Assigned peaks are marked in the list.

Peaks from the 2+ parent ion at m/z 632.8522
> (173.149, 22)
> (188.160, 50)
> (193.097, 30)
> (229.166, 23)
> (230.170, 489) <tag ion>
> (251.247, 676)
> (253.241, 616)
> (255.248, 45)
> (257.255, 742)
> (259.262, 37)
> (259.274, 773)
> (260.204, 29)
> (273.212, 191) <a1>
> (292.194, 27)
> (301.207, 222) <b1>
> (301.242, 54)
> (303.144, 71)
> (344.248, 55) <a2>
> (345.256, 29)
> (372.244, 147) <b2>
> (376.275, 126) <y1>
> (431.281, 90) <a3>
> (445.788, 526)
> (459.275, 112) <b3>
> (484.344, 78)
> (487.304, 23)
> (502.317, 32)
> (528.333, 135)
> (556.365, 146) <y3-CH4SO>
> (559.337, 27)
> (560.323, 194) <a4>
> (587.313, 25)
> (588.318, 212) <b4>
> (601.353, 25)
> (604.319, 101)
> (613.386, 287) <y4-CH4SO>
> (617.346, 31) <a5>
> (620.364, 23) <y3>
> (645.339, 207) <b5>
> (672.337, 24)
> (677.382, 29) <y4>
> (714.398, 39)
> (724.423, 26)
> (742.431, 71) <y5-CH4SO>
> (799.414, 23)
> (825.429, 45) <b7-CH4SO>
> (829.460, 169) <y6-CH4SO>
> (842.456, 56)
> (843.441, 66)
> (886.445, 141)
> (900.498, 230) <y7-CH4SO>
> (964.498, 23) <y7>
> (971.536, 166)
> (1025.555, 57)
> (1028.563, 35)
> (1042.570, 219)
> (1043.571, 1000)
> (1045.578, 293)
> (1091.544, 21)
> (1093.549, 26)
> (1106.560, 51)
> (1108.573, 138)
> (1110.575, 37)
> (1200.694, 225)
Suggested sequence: (+229.16)-AASEGPM(+15.99)K(+229.16) [90%]
Modifications: a TMT 6/10/11-plex tag on the N-terminus, oxidation on M7 and a TMT 6/10/11-plex tag on K8 | Calculated monoisotopic mass: 1263.6899 Da | Mass error: -0.0 ppm | Share of listed intensity explained: 31% | Observed mass: 1263.690 Da | Residues whose order the peaks leave open: P6-M7

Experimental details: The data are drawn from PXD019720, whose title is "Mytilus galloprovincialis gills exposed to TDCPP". organism=Mytilus galloprovincialis. Experimental condition: run type: fraction series; material: gills; mixed conditions: control, solvent control (acetone) and TDCPP 10 µg/L at 7 and 28 days; extract: high pH reversed-phase peptide fraction; fraction: fraction 4. Protease for the digest: trypsin. Acquisition was done on LTQ Orbitrap Elite.